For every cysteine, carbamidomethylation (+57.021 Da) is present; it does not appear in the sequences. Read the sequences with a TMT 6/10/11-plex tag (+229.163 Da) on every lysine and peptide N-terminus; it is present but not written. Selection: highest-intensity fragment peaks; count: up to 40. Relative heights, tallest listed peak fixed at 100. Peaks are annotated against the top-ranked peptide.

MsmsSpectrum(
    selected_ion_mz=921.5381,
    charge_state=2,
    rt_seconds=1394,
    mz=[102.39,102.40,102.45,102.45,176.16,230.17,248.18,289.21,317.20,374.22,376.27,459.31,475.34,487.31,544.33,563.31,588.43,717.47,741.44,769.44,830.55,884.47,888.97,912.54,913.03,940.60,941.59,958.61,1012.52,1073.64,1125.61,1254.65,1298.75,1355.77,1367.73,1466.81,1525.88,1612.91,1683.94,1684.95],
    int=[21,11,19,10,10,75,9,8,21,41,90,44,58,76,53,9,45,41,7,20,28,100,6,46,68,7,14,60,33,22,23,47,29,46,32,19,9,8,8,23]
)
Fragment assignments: 230.17 = cleaved tag; 289.21 = a1; 317.20 = b1; 374.22 = b2; 376.27 = y1; 459.31 = a3; 475.34 = y2; 487.31 = b3; 544.33 = b4; 588.43 = y3; 717.47 = y4; 741.44 = a6; 769.44 = b6; 830.55 = y5; 884.47 = b7; 912.54 = prec-H2O++; 913.03 = prec-NH3++; 940.60 = y6-H2O; 941.59 = y6-NH3; 958.61 = y6; 1012.52 = b8; 1073.64 = y7; 1125.61 = b9; 1254.65 = b10; 1298.75 = y9; 1355.77 = y10; 1367.73 = b11; 1466.81 = b12; 1525.88 = y12
Likeliest peptide: SGIGPQDQLEIVK
ID confidence: near certain
Modifications: only the fixed ones
Formula: C76[13C]8H142N18[15N]2O25
Calculated mass: 1841.0664 Da
Precursor mass error: -2.6 ppm
Explained intensity: 90%
Bonds covered: 11 of 12
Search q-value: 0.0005
Protein: Cellobiose dehydrogenase-like protein (CTHT_0022390, G0S434)
Location: 515-527
Order not shown by the fragments: P5-Q6

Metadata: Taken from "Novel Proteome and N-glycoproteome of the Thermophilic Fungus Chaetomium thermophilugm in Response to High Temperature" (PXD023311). Species sampled: Thermochaetoides thermophila. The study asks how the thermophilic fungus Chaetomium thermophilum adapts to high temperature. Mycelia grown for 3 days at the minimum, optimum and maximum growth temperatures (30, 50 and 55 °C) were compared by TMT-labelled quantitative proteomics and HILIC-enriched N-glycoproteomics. The digestion used trypsin. MS/MS on Q Exactive Plus, fragmentation by HCD.